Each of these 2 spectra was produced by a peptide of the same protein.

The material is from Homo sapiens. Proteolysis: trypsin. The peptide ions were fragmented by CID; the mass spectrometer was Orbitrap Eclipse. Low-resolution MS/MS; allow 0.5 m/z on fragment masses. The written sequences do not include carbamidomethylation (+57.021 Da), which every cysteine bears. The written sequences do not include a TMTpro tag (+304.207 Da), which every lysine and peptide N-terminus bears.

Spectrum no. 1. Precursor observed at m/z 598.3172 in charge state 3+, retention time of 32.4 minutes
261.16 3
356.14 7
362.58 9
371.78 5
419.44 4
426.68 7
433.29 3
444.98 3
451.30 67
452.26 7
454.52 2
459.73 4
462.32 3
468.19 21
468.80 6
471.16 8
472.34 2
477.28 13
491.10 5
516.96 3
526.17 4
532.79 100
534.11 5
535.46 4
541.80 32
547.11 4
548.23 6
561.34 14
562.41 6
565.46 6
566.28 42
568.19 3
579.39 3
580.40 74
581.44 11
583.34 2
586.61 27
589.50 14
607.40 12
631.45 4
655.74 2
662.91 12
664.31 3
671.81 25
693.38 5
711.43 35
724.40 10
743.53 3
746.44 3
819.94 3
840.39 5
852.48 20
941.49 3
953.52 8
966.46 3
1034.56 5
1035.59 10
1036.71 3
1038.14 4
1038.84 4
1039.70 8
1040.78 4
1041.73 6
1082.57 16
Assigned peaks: 451.30 [y_1] | 452.26 [y_1 13C] | 468.19 [b_5-H2O 2+] | 471.16 [y_5 2+] | 477.28 [b_5 2+] | 532.79 [b_6-H2O 2+] | 535.46 [y_6 2+] | 541.80 [b_6 2+] | 561.34 [b_2] | 580.40 [y_2] | 581.44 [y_2 13C] | 607.40 [b_7 2+] | 662.91 [b_8-H2O 2+] | 671.81 [b_8 2+ or y_8-H2O 2+] | 693.38 [y_3-H2O] | 711.43 [y_3] | 724.40 [b_3] | 840.39 [y_4] | 852.48 [b_4] | 941.49 [y_5] | 953.52 [b_5] | 1082.57 [b_6]
Leading candidate: QQYQTEMEK
Certainty: very strong

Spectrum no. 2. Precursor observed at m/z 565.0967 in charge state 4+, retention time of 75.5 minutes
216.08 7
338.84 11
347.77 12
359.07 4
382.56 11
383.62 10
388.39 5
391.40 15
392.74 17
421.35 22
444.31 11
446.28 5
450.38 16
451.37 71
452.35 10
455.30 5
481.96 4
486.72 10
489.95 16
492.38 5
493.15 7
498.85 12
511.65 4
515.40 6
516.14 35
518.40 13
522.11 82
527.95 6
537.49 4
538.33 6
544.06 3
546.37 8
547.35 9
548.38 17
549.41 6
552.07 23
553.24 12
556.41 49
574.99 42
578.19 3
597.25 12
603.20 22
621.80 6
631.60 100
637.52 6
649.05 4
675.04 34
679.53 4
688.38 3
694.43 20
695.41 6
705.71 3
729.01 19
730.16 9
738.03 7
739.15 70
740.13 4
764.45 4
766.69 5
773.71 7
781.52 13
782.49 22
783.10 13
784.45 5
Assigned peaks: 347.77 [y_3 2+] | 391.40 [y_4 2+] | 451.37 [y_1] | 452.35 [y_1 13C] | 489.95 [b_3 2+ or y_6-H2O 2+] | 498.85 [y_6 2+] | 518.40 [b_4 2+] | 548.38 [y_2-H2O] | 574.99 [b_5 2+] | 631.60 [b_6 2+] | 675.04 [b_7 2+] | 694.43 [y_3] | 695.41 [y_3 13C] | 739.15 [b_8 2+] | 764.45 [y_4-NH3] | 781.52 [y_4] | 782.49 [b_9 2+]
Leading candidate: KLQGILSQSQDK
Certainty: very strong

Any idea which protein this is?
Golgin subfamily A member 4 (GOLGA4, Q13439).